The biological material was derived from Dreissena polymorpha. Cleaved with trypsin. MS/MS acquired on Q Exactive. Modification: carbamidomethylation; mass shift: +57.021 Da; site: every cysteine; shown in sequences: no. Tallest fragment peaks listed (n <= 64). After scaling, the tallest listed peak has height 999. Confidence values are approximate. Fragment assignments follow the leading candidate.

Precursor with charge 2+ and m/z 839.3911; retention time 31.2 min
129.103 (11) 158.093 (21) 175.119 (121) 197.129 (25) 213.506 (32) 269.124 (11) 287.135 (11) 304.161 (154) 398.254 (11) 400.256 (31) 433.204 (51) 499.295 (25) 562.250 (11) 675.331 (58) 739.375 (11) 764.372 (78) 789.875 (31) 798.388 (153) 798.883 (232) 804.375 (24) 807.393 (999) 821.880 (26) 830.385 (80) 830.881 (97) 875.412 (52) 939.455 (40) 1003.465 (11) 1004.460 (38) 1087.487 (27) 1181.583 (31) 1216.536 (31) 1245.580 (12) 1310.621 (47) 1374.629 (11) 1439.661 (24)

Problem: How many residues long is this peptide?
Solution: Peptide length = 13 residues.

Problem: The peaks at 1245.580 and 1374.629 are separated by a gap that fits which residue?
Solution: The match is glutamate (E): gap 129.049, residue mass 129.043.

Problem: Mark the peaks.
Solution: 158.09 is y1-NH3+; 175.12 is y1+; 287.14 is y2-NH3+; 304.16 is y2+; 398.25 is b3+; 433.20 is y3+; 562.25 is y4+; 675.33 is y5+; 739.38 is b6-CH4SO+; 804.38 is y6+; 807.39 is prec-CH4SO++; 830.39 is prec-H2O++; 830.88 is prec-NH3++; 875.41 is y7+; 939.46 is b8-CH4SO+; 1003.47 is b8+; 1004.46 is y8+; 1087.49 is y9-CH4SO+; 1181.58 is b10-CH4SO+; 1216.54 is y10-CH4SO+; 1245.58 is b10+; 1310.62 is b11-CH4SO+; 1374.63 is b11+; 1439.66 is b12-CH4SO+

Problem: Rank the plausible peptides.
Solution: QLREM[Oxidation]EAELEEER [almost certain]

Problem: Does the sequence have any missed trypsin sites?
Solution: 1 altogether: after R3.

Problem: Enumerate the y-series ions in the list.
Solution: y1, y2, y3, y4, y5, y6, y7 and y8.